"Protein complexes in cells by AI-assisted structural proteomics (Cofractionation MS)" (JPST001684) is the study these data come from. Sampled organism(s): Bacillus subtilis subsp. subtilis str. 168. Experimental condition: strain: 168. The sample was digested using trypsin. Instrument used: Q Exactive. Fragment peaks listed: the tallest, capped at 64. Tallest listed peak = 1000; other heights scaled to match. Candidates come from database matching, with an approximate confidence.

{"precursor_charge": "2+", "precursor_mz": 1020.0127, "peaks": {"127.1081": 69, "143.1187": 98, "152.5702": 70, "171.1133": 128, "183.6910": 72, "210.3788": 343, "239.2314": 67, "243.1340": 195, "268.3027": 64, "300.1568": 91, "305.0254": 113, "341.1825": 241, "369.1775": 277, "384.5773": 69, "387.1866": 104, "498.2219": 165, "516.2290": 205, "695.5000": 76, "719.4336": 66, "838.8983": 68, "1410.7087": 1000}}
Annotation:
1410.7087  y12
369.1775  b4-H2O
516.2290  b5
243.1340  int(LE)
498.2219  b5-H2O
171.1133  int(GL)
387.1866  b4
143.1187  int(GL-CO)
300.1568  int(GLE)
Call: ESGLEIPNMTTFMQSLIK
Match probability: 60%
Neutral mass: 2038.011 Da